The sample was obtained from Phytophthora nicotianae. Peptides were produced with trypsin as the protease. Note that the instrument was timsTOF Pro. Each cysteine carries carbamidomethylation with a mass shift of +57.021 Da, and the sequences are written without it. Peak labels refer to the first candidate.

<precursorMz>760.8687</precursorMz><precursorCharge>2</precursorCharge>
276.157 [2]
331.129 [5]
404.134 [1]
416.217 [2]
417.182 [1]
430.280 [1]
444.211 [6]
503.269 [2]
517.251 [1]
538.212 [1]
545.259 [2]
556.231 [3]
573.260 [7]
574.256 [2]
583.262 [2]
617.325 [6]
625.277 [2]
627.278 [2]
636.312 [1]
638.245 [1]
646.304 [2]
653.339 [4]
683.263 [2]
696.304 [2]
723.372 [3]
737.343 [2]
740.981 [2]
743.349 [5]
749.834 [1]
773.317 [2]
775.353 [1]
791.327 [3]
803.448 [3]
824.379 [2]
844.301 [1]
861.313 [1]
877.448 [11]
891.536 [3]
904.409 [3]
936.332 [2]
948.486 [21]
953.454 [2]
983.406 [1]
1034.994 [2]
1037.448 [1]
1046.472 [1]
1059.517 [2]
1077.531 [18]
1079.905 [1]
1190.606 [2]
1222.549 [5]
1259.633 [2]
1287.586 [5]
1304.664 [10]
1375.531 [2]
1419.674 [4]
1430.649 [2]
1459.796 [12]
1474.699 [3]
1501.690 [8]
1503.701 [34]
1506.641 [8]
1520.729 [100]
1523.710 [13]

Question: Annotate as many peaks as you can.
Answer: 276.157 (y2) | 617.325 (y6) | 877.448 (y8) | 948.486 (y9) | 1077.531 (y10) | 1190.606 (y11) | 1304.664 (y12) | 1419.674 (y13) | 331.129 (b3) | 444.211 (b4) | 573.260 (b5) | 791.327 (b7) | 904.409 (b8) | 1059.517 (y10-H2O) | 556.231 (b5-NH3) | 773.317 (b7-H2O) | 416.217 (a4) | 545.259 (a5) | 1520.729 (p)

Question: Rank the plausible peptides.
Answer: TDNLEAM[+15.9949]LNGGLEK
Certainty: confident
Alternative assignments: none

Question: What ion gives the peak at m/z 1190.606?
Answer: Assignment for m/z 1190.606: y11, i.e. the last 11 residues (LEAMLNGGLEK), charge 1+.

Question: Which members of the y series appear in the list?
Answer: y2, y6, y8, y9, y10, y11, y12 and y13.